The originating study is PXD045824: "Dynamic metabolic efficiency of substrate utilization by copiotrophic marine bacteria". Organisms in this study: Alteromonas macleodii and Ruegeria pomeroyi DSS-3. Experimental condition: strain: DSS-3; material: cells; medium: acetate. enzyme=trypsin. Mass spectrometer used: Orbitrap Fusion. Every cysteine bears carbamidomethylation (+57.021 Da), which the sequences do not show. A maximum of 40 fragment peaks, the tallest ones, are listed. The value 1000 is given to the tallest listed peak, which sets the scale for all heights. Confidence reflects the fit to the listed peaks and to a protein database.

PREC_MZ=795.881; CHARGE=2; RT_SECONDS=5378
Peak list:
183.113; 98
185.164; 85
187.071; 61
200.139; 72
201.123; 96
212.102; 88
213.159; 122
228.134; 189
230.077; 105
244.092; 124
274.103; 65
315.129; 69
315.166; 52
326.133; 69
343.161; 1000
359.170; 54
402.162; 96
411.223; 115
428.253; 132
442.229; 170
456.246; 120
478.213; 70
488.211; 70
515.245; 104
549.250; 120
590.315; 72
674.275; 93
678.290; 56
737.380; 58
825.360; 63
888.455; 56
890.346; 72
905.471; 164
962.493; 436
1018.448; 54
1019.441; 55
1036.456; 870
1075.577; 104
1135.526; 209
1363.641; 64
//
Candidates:
1. INDIVPNFEADTDK (0.90)
Modifications: none
Chemical formula: C69H107N17O26
Explained intensity: 67%
Order taken from the database: I1-N2, P6-N7, D11-K14
Ion assignments: {"478.213": "y4+", "549.250": "y5+", "678.290": "y6+", "825.360": "y7+", "1036.456": "y9+", "1135.526": "y10+", "1363.641": "y12+", "228.134": "b2+", "343.161": "b3+", "456.246": "b4+", "1018.448": "y9-H2O+", "326.133": "b3-NH3+", "200.139": "a2+", "315.166": "a3+", "185.164": "int. IV-CO", "187.071": "int. AD", "212.102": "int. PN", "213.159": "int. IV", "230.077": "int. ND", "359.170": "int. PNF", "442.229": "int. NDIV", "488.211": "int. PNFE", "674.275": "int. PNFEAD"}
Probably co-isolated: ISADQIGPAFSDQIK (2+, m/z 795.41): b2+ 201.123, b5+ 515.245, y5+ 590.315, y6+ 737.380, y8+ 905.471, y9+ 962.493, y10+ 1075.577